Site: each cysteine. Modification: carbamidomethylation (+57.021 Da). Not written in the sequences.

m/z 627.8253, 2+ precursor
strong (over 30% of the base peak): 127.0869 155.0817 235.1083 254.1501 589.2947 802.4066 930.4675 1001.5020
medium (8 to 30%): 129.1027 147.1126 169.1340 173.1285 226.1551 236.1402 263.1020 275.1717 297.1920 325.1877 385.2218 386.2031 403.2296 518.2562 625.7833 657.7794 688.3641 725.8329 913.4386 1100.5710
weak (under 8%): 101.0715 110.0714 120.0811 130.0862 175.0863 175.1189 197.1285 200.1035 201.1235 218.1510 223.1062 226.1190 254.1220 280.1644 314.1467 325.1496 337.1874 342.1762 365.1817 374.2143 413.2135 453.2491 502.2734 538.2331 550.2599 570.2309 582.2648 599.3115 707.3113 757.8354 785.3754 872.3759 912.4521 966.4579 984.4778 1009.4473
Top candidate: GPVAQNVADQGAK (0.99)
PTMs: none; Error: -0.3 ppm; Matched intensity: 81%; Bonds covered: 12 of 12; Residues whose order the peaks leave open: none
Explained peaks: {"101.0715": "imm Q", "127.0869": "a2", "129.1027": "y1-H2O", "130.0862": "y1-NH3", "147.1126": "y1", "155.0817": "b2", "169.1340": "internal-PV-CO", "197.1285": "internal-PV", "200.1035": "internal-AQ", "201.1235": "y2-NH3", "218.1510": "y2", "226.1551": "a3", "236.1402": "b3-H2O", "254.1501": "b3", "275.1717": "y3", "297.1920": "a4", "314.1467": "internal-AQN", "325.1877": "b4", "342.1762": "internal-QNV", "385.2218": "y4-H2O", "386.2031": "y4-NH3", "403.2296": "y4", "413.2135": "internal-VAQN", "453.2491": "b5", "518.2562": "y5", "550.2599": "b6-NH3", "589.2947": "y6", "599.3115": "y12(2+)", "688.3641": "y7", "785.3754": "y8-NH3", "802.4066": "y8", "912.4521": "y9-H2O", "913.4386": "y9-NH3", "930.4675": "y9", "984.4778": "y10-NH3", "1001.5020": "y10", "1100.5710": "y11"}

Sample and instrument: Species: Sordaria macrospora. Experimental condition: material: mycelium; medium: biomalt maize medium (BMM), liquid; time: 3 days growth; extract: anti-TagRFP-T pulldown, in-gel tryptic digest. Protein cleavage by trypsin. Instrument = Q Exactive HF. Where isotope peaks gave a fragment's charge, it was converted to its singly charged m/z.